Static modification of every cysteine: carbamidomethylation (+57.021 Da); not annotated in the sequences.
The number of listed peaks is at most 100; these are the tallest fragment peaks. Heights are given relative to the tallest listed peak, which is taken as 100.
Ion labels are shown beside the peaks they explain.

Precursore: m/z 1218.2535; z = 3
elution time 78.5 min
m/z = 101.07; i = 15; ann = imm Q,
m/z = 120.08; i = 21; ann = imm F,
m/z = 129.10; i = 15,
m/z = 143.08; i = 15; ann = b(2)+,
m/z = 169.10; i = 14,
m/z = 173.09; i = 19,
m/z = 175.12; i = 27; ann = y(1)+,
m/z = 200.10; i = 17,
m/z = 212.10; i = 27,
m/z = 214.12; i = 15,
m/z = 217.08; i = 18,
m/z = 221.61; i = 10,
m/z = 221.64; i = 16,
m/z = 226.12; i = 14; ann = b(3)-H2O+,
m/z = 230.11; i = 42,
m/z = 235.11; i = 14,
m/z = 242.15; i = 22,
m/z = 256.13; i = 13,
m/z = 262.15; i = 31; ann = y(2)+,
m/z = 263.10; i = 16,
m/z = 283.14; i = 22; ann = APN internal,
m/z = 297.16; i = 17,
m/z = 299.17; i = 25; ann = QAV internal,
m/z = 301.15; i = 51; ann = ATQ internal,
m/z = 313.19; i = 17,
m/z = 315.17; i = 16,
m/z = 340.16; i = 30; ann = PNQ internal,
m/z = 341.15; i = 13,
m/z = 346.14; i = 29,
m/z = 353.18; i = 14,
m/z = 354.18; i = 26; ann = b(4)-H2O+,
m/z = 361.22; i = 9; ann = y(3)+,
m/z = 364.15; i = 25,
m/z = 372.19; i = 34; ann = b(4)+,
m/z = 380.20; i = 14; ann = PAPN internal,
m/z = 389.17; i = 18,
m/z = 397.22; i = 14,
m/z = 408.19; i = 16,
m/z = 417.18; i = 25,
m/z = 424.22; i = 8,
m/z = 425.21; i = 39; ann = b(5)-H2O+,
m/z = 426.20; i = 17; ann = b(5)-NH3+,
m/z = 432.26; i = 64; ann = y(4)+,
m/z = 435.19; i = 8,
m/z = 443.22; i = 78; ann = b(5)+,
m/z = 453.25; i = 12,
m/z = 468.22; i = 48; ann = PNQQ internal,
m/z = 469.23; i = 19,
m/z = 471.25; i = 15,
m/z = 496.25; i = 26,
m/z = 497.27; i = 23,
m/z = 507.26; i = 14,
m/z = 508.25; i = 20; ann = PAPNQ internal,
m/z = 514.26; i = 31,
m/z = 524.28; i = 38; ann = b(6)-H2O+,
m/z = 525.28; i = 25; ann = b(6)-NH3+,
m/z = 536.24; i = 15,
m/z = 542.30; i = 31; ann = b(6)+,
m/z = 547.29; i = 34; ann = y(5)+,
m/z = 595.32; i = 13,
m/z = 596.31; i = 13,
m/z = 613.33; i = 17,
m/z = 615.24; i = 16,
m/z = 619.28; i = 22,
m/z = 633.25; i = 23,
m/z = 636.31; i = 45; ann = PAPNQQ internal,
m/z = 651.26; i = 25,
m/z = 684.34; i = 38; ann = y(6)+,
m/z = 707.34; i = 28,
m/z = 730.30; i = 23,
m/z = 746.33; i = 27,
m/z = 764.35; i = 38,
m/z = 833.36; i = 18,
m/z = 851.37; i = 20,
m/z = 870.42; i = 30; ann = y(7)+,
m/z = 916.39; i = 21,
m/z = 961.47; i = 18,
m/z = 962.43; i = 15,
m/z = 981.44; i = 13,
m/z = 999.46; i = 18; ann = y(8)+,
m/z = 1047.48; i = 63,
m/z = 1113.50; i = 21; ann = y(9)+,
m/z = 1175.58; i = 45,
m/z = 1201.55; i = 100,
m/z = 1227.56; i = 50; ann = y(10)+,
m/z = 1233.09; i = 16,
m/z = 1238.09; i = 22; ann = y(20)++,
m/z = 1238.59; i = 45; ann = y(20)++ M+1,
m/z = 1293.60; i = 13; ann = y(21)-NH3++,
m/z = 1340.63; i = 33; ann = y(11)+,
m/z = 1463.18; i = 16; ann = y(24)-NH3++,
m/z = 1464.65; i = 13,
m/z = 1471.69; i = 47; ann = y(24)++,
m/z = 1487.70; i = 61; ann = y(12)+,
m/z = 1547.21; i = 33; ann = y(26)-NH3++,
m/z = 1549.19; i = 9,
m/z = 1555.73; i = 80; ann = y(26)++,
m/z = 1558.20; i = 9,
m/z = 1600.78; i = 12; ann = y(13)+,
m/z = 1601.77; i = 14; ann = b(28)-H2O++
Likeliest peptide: AATQAVPAPNQQPEVFCNQIFINNEWHDAVSR selected as M+1
Confidence: 0.90
Mods: only the fixed ones
Observed mass: 3651.739 Da (M+1 peak)

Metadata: The analysed material came from Homo sapiens. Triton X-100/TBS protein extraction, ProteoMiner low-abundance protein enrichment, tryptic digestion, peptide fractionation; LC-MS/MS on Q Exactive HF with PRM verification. Sample details: material: liver tissue; method: LC-MS/MS, Q Exactive HF. The spectra were recorded with HCD fragmentation.